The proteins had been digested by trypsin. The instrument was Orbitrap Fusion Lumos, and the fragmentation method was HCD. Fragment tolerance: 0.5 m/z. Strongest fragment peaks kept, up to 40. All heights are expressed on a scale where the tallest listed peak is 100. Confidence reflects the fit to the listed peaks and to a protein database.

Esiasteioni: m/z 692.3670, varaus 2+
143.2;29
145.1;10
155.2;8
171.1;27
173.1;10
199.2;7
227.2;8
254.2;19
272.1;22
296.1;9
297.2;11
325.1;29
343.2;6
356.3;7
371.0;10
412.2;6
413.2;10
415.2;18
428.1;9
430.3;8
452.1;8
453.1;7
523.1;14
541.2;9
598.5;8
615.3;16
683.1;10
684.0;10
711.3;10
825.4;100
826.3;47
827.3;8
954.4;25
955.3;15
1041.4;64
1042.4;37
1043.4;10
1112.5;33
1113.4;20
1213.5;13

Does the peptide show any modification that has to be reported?
Affirmative: a heavy SILAC label on K13.

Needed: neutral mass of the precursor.
Evaluating 2 × (m/z − 1.00728) gives 1382.719 Da.

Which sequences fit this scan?
GLTASEPISIMEK(+8) (almost certain)

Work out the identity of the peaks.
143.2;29 a2
145.1;10 unassigned
155.2;8 y1
171.1;27 b2
173.1;10 unassigned
199.2;7 unassigned
227.2;8 unassigned
254.2;19 b3-18
272.1;22 b3
296.1;9 unassigned
297.2;11 unassigned
325.1;29 b4-18
343.2;6 b4
356.3;7 unassigned
371.0;10 unassigned
412.2;6 b5-18
413.2;10 y7(2+)
415.2;18 y3
428.1;9 unassigned
430.3;8 b5
452.1;8 unassigned
453.1;7 unassigned
523.1;14 unassigned
541.2;9 b6-18
598.5;8 unassigned
615.3;16 y5
683.1;10 precursor-18(2+)
684.0;10 unassigned
711.3;10 y6-17
825.4;100 y7
826.3;47 y7 isotope
827.3;8 unassigned
954.4;25 y8
955.3;15 y8 isotope
1041.4;64 y9
1042.4;37 y9 isotope
1043.4;10 unassigned
1112.5;33 y10
1113.4;20 y10 isotope
1213.5;13 y11

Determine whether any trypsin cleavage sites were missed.
None present.

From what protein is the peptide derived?
Collagen alpha-1(XII) chain (COL12A1, A0A4X1UX90), residues 410 to 422; it is shared, with other genes numbering 3.

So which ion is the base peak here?
That peak, m/z 825.4, is y7: the last 7 residues (PISIMEK), charge 1+.